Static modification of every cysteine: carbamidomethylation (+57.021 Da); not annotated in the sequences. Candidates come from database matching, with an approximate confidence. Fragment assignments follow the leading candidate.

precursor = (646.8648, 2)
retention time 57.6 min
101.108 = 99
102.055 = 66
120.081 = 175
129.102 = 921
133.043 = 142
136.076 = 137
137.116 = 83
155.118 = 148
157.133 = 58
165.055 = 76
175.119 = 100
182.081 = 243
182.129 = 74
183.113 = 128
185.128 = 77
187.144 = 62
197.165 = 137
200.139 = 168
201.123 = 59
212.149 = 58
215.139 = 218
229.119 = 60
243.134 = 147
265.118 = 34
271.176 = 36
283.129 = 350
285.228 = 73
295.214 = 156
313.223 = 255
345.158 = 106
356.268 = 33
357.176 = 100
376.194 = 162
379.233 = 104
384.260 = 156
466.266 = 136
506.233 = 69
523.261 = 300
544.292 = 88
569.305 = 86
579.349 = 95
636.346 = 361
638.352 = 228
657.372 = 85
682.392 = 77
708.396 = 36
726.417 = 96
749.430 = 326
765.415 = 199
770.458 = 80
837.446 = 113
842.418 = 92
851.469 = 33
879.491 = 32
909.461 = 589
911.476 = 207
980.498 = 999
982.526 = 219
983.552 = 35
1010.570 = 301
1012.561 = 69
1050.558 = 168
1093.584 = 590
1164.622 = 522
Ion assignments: y1 +R = 175.119, y4 +GGS = 376.194, y5 +F = 523.261, y6 +L = 636.346, y7 +L = 749.430, y8 +C = 909.461, y9 +A = 980.498, y10 +I = 1093.584, y11 +A = 1164.622, b2 +KA = 200.139, b3 +I = 313.223, b4 +A = 384.260, b5 +C = 544.292, b6 +L = 657.372, b7 +L = 770.458, y5-NH3 = 506.233, b2-H2O = 182.129, b2-NH3 = 183.113, b3-H2O = 295.214, a1 = 101.108, a3 = 285.228, a4 = 356.268, precursor-NH3++ = 638.352, int. AI-CO = 157.133, int. AI = 185.128, int. IAC = 345.158, imm(F) = 120.081, imm(C(cam)) = 133.043
Best match: KAIACLLFGGSR
How sure: 0.99
Modified residues: only the fixed ones; Elemental formula: C57H97N17O15S; Explained intensity: 55%; Organism: Homo sapiens; Residues the ladder does not order: G9-S11

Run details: The biological material was derived from Homo sapiens. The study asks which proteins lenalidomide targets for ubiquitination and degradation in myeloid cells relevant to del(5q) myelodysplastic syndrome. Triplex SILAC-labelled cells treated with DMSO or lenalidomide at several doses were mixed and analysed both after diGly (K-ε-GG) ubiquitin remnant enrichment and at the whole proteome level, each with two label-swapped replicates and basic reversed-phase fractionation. Experimental condition: extract: whole proteome; method: triplex SILAC (light/medium/heavy), basic reversed-phase fractionation, Q Exactive; silac mix: light DMSO, medium lenalidomide 1 uM, heavy lenalidomide 10 uM; fraction: 05. Digestion protease: trypsin. How were the ions fragmented? By HCD.